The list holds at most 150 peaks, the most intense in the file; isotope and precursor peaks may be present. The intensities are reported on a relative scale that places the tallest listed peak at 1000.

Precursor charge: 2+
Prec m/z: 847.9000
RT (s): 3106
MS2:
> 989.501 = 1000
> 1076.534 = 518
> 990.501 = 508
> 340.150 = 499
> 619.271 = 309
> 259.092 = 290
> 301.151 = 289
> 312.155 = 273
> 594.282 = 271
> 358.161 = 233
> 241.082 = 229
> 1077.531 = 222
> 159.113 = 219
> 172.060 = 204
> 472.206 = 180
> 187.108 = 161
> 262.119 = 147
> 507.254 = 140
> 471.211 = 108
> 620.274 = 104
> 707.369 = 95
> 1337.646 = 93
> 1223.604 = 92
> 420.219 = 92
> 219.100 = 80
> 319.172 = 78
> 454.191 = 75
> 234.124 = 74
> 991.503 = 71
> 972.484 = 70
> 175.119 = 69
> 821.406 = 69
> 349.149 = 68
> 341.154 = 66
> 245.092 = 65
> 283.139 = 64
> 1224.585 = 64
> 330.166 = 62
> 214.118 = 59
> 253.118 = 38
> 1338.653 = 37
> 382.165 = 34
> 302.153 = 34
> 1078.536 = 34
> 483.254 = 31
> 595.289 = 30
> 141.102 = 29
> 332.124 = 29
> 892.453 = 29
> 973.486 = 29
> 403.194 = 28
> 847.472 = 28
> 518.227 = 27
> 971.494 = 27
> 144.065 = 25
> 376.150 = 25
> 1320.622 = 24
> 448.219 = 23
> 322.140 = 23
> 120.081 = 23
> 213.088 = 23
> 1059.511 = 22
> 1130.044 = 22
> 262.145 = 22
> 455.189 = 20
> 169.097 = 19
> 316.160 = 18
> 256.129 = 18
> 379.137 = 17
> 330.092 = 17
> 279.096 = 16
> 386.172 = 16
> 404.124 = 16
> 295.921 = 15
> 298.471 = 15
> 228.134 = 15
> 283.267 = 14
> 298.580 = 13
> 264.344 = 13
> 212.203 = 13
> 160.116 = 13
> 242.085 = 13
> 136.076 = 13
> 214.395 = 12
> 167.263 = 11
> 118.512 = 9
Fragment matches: 175.119 y1 +R, 319.172 y3 +GS, 420.219 y4 +T, 507.254 y5 +S, 594.282 y6 +S, 707.369 y7 +L, 821.406 y8 +N, 892.453 y9 +A, 989.501 y10 +P, 1076.534 y11 +S, 1223.604 y12 +F, 1337.646 y13 +N, 172.060 b1 +(ac)-E, 259.092 b2 +S, 358.161 b3 +V, 472.206 b4 +N, 619.271 b5 +F, 403.194 y4-NH3, 971.494 y10-H2O, 972.484 y10-NH3, 1059.511 y11-NH3, 1320.622 y13-NH3, 241.082 b2-H2O, 340.150 b3-H2O, 454.191 b4-H2O, 144.065 a1, 330.166 a3, 141.102 int PA-CO, 159.113 int SV-CO, 169.097 int PA, 187.108 int SV, 214.118 int VN, 228.134 int NL, 234.124 int NF-CO, 256.129 int SPA, 262.119 int NF, 283.139 int PAN, 301.151 int SVN, 349.149 int NFS, 448.219 int SVNF, 483.254 int PANLS, 120.081 immonium F, 160.116 int SV-CO 13C, 242.085 b2-H2O 13C, 302.153 int SVN 13C, 341.154 b3-H2O 13C, 595.289 y6 13C, 620.274 b5 13C, 973.486 y10-NH3 13C, 990.501 y10 13C, 991.503 y10 13C2, 1077.531 y11 13C, 1078.536 y11 13C2, 1338.653 y13 13C
Likeliest peptide: (ac)-ESVNFSPANLSSTGSR
Certainty: 99%
Competing matches: nothing close
Modified residues: acetylation on the N-terminus; Chemical formula: C70H111N21O28; Calculated mass: 1693.7907 Da; Precursor mass error: -3.1 ppm; Backbone bonds with an ion: 14 of 15; Protein match: HAUS augmin-like complex subunit 1 (HAUS1, Q96CS2); Protein positions: 78-93; Precursor neutral mass: 1693.785 Da; Order taken from the database: G14-S15

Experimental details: The material is from Homo sapiens. MS/MS fragmentation: HCD.